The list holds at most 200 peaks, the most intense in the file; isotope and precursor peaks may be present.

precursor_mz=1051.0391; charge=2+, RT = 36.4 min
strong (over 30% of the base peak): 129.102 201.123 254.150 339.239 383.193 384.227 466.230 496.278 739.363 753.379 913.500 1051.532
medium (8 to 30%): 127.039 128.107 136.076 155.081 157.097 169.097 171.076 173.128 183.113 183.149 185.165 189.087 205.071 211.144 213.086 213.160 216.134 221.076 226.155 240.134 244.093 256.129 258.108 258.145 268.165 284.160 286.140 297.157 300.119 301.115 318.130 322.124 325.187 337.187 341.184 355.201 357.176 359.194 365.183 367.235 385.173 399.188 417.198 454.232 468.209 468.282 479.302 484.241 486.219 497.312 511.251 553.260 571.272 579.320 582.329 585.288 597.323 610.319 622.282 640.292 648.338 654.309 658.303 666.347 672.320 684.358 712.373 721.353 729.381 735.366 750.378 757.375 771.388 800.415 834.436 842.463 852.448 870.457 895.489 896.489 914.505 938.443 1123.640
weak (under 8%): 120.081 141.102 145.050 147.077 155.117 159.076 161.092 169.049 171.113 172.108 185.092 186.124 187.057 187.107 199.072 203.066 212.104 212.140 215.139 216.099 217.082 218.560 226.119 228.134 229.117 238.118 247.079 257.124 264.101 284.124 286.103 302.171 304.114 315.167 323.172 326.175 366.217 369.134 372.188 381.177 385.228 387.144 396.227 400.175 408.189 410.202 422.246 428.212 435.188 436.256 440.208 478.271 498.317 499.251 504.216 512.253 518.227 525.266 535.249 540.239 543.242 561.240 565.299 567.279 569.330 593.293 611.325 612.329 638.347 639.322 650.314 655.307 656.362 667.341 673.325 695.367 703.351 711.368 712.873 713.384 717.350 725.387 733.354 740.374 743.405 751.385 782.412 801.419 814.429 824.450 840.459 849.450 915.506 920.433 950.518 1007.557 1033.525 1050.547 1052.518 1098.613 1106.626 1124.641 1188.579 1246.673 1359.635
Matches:
1) VTTDPASKIPINEGVGTVTSD (prob. 99%)
Modifications: none | Chemical formula: C89H149N23O35 | Theoretical neutral mass: 2100.0586 Da | Precursor mass error: +2.4 ppm | Bonds covered: 11 of 20 | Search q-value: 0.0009 | Source protein: SMP domain-containing protein (AA0117_g7295, A0A177DEP0) | Neutral mass: 2100.064 Da
Ion assignments: y2 +SD = 221.076 | y3 +T = 322.124 | y12 = 1188.579 | b2 +VT = 201.123 | b3 +T = 302.171 | b4 +D = 417.198 | b6 +PA = 585.288 | b7 +S = 672.320 | b8 +K = 800.415 | b9 +I = 913.500 | b11 +PI = 1123.640 | b14++ +NEG = 712.373 | y2-H2O = 203.066 | y3-H2O = 304.114 | y15-NH3++ = 750.378 | y17-NH3++ = 834.436 | b2-H2O = 183.113 | b3-H2O = 284.160 | b4-H2O = 399.188 | b6-H2O = 567.279 | b7-H2O = 654.309 | b8-H2O = 782.412 | b9-H2O = 895.489 | a2 = 173.128 | int. PAS-H2O = 238.118 | int. VGT-H2O = 240.134 | int. PAS = 256.129 | int. VGT = 258.145 | int. DPA = 284.124 | int. EGV = 286.140 | int. TTD-H2O = 300.119 | int. NEG = 301.115 | int. GVGT = 315.167 | int. TTD = 318.130 | int. PIN = 325.187 | int. KIP = 339.239 | int. INE = 357.176 | int. GTVT = 359.194 | int. PASK = 384.227 | int. TDPA = 385.173 | int. PINE = 454.232 | int. PINEG = 511.251 | int. PINEGV = 610.319 | int. PASK isotope = 385.228 | int. PINEG isotope = 512.253 | int. PINEGV isotope = 611.325 | b7-H2O isotope = 655.307 | b7 isotope = 673.325 | b14++ isotope = 712.873 | b8 isotope = 801.419 | b9-H2O isotope = 896.489 | b9 isotope = 914.505 | b9 2nd isotope = 915.506 | b11 isotope = 1124.641

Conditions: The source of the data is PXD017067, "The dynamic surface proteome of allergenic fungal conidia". Digestion: trypsin. Run on Q Exactive.